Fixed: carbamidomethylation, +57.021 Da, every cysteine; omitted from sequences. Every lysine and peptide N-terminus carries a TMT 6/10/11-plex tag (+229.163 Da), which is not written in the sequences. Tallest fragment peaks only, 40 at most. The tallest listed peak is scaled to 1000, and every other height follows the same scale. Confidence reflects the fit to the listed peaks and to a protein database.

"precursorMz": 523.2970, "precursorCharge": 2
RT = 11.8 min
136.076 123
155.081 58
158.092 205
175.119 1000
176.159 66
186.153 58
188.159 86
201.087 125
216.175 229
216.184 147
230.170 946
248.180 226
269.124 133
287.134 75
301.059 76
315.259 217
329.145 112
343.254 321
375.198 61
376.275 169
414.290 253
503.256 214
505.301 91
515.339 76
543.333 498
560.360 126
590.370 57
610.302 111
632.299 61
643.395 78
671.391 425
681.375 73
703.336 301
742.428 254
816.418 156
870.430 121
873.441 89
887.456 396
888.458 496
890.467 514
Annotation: 175.119 [y1], 375.198 [y3], 503.256 [y4], 632.299 [y5], 703.336 [y6], 343.254 [b1], 414.290 [b2], 543.333 [b3], 671.391 [b4], 742.428 [b5], 158.092 [y1-NH3], 287.134 [y2-NH3], 315.259 [a1], 515.339 [a3], 643.395 [a4], 201.087 [internal-AE], 329.145 [internal-AEQ], 230.170 [cleaved tag]
Interpretation: IAEQAER
Confidence in the match: 50%
Next best: LAEQAER, 50%
The sequence fits with Ile and with Leu.

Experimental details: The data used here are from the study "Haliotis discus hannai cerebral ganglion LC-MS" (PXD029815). Material from Haliotis discus hannai was analysed. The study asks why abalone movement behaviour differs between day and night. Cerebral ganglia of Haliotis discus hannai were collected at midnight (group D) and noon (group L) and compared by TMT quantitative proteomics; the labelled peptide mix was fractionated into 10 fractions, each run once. Sample conditions: run type: fraction series; material: cerebral ganglion; time of day: 00:00 (group D) and 12:00 (group L) mixed in TMT set. Digestion: trypsin. Fragmentation by HCD; spectra measured on LTQ FT.